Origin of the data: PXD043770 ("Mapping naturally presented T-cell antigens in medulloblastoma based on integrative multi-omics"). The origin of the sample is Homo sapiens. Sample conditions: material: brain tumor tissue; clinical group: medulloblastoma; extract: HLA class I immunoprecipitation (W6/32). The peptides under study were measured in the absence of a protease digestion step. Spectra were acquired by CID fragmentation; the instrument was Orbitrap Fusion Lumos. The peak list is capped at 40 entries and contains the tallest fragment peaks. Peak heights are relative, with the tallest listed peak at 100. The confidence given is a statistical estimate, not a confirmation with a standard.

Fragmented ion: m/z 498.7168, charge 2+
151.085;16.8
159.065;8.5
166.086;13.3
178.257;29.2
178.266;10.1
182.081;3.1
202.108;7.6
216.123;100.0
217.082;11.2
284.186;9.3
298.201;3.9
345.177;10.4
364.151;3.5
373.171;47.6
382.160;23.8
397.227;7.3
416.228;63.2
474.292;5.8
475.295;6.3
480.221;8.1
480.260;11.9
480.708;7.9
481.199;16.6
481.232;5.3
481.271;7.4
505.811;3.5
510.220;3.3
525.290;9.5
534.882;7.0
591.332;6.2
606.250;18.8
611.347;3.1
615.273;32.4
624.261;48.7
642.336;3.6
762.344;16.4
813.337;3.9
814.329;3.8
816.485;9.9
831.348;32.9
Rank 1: SEGVNQDTF
Assignment confidence: 99%
Modifications: none; Calculated monoisotopic mass: 995.4196 Da; Backbone bonds with an ion: 5 of 8; Protein: Collagen alpha-3(VI) chain (COL6A3, P12111); Organism: Homo sapiens; Order not fixed by the main ion series: S1-E2, G3-V4, D7-T8
Explained peaks: [(166.086, "y1"), (382.160, "y3"), (510.220, "y4"), (624.261, "y5"), (217.082, "b2"), (373.171, "b4"), (615.273, "b6"), (831.348, "b8"), (364.151, "y3-H2O"), (606.250, "y5-H2O"), (762.344, "y7-H2O"), (813.337, "b8-H2O"), (345.177, "a4")]